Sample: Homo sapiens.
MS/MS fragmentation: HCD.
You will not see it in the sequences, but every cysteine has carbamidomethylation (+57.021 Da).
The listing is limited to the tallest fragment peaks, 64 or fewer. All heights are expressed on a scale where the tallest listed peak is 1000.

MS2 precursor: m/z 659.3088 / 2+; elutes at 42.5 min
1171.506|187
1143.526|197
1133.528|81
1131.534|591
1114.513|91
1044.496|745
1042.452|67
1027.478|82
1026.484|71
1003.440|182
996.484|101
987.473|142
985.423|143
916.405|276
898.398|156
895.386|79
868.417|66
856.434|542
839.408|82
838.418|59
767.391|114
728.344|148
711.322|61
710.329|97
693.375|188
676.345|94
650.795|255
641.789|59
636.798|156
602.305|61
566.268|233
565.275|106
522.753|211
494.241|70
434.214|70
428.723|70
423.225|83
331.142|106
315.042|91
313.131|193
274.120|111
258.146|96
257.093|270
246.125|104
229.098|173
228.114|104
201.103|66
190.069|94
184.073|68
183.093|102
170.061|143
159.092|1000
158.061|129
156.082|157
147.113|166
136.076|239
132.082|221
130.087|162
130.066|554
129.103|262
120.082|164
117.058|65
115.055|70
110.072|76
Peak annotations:
mz,ion
120.082,F immonium
129.103,y1-H2O
130.087,y1-NH3
136.076,Y immonium
147.113,y1
159.092,W immonium
246.125,a2
258.146,y2-H2O
274.120,b2
313.131,b3-H2O
331.142,b3
423.225,y3
428.723,y6^2+
434.214,internal-YNR
494.241,y7^2+
522.753,y8^2+
566.268,y9^2+
650.795,precursor-NH3^2+
676.345,y5-NH3
693.375,y5
838.418,y6-H2O
839.408,y6-NH3
856.434,y6
895.386,b7
987.473,y7
1026.484,y8-H2O
1027.478,y8-NH3
1042.452,b8
1044.496,y8
1114.513,y9-NH3
1131.534,y9
1171.506,b9
Top hit: WSGMYNRFEK
How sure: firm
PTMs: none; Monoisotopic mass: 1316.5972 Da; Precursor mass error: +4.4 ppm; Explained intensity: 60%; Backbone bonds with an ion: 8 of 9; Organism: Homo sapiens; Order taken from the database: N6-R7